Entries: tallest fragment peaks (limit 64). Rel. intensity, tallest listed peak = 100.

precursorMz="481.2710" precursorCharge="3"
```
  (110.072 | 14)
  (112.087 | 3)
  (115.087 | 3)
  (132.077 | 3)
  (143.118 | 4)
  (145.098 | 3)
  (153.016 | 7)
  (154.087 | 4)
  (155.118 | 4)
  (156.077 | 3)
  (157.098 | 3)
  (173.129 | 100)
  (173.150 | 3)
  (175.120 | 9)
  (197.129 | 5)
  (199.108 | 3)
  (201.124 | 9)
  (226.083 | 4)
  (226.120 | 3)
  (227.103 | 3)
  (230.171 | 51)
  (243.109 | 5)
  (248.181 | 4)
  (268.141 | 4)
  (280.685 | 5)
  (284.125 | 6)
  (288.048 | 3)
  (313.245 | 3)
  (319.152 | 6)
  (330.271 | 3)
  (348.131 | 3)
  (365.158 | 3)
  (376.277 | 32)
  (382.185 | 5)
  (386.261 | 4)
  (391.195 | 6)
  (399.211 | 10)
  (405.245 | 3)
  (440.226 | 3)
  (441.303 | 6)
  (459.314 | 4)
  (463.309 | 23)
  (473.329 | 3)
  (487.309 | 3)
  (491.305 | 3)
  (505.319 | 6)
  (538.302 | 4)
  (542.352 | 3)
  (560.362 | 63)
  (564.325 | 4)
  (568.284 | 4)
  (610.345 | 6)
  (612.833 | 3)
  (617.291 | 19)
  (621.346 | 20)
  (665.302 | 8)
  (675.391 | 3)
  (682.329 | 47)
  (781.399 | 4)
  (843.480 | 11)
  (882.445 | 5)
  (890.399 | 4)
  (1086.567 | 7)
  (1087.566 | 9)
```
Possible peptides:
1. [TMT6plex]-RT[Phospho]N[Deamidated]VRQ[Deamidated]K[TMT6plex], probability 0.99
Precursor mass error: +3.9 ppm | Intensity explained: 27% | Backbone bonds with an ion: 5 of 6 | Organism: Mus musculus
Fragment assignments: 376.277 [y1] | 505.319 [y2] | 386.261 [b1] | 682.329 [b3] | 781.399 [b4] | 391.195 [b4++] | 487.309 [y2-H2O] | 665.302 [b3-NH3] | 382.185 [b4-H2O++] | 112.087 [immonium R-NH3] | 230.171 [whole tag]

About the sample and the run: Taxon: Mus musculus. Conditions of this sample: strain: C57BL/6J; material: pancreatic islets.